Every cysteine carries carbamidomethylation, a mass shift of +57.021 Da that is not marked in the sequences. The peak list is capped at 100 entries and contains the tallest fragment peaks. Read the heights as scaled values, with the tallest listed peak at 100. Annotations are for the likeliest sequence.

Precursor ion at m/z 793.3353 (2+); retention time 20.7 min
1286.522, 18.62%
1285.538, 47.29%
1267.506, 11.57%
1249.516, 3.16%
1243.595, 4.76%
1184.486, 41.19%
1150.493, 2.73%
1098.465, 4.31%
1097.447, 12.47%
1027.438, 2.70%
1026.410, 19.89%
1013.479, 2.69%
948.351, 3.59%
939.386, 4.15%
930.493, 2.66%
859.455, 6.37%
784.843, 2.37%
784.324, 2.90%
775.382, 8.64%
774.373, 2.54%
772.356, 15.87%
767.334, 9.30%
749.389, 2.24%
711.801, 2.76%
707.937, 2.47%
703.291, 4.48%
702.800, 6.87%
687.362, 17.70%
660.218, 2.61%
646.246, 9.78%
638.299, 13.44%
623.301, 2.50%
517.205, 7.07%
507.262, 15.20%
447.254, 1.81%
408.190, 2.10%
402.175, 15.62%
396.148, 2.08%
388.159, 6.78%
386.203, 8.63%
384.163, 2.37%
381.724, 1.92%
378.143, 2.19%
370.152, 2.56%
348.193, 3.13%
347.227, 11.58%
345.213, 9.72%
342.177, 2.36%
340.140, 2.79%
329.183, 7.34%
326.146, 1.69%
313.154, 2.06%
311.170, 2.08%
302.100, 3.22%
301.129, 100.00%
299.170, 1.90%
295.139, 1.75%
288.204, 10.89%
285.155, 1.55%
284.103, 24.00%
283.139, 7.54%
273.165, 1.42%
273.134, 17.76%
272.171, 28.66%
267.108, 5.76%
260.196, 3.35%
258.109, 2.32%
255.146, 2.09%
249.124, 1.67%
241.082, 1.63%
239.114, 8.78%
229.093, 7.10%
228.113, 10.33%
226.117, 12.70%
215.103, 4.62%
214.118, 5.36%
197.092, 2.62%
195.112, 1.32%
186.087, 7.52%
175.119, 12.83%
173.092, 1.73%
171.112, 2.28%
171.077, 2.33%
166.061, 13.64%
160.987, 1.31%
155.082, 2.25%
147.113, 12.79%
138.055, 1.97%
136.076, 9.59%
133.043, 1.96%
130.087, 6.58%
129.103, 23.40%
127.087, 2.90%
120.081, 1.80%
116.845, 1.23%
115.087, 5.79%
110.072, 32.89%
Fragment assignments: 147.113 y(1), 260.196 y(2), 347.227 y(3), 507.262 y(4), 638.299 y(5), 767.334 y(6), 939.386 y(8), 1026.410 y(9), 1097.447 y(10), 1184.486 y(11), 1285.538 y(12), 711.801 y(13)(2+), 301.129 b(2), 402.175 b(3), 948.351 b(9), 129.103 y(1)-H2O, 130.087 y(1)-NH3, 1267.506 y(12)-H2O, 702.800 y(13)-H2O(2+), 703.291 y(13)-NH3(2+), 384.163 b(3)-H2O, 273.134 a(2), 784.324 precursor-H2O(2+), 239.114 int(HT), 326.146 int(HTS), 110.072 imm H, 133.043 imm C(cam), 136.076 imm Y
Sequence: YHTSASGDEMCSLK
Probability: 99%
Mods: only the fixed ones; Error: +0.8 ppm; Matched intensity: 54%; Bond coverage: 12 of 13; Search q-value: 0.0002; Measured neutral mass: 1584.656 Da

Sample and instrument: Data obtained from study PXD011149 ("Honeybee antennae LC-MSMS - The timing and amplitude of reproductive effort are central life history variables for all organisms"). The sample is from Apis mellifera. The peptides come from proteins digested with trypsin. Spectra from Q Exactive.